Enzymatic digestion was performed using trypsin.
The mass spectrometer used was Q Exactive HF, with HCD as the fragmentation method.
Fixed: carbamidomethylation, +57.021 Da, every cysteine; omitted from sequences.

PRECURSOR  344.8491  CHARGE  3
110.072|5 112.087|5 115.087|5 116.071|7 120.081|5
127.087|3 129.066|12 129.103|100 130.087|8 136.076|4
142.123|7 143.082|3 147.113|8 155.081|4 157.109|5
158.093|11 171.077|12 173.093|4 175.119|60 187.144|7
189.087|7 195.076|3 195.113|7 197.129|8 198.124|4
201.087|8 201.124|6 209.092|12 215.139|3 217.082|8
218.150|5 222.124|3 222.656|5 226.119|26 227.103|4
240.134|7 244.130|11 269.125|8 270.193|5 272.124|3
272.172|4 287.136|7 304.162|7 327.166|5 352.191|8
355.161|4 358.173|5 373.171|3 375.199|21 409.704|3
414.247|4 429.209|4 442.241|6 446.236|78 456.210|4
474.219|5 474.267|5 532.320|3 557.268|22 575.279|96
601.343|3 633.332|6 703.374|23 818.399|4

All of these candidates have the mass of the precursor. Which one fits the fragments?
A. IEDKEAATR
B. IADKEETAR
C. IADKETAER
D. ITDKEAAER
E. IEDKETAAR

The answer is D. b and y ions that find a matching peak: 1 for A, 1 for B, 3 for C, 10 for D and 1 for E.

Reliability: 99%
Peak annotations:
y5	575.279
y4	446.236
y1	175.119
y6	703.374
y5-H2O	557.268
y3	375.199
internal DK	244.130
y1-NH3	158.093
b2-H2O	197.129
y6^2+	352.191
internal EA	201.087
internal TD	217.082
y2	304.162
y2-NH3	287.136
a2	187.144
internal TD-CO	189.087
immonium R-NH3	112.087
internal TDKE	474.219
y3-NH3	358.173
internal AA-CO	115.087
y1-H2O	157.109
y4-NH3	429.209
internal EA-CO	173.093
internal DKE-H2O	355.161
y7	818.399
y7^2+	409.704
internal DKE	373.171
internal EAA	272.124
b2	215.139
internal AA	143.082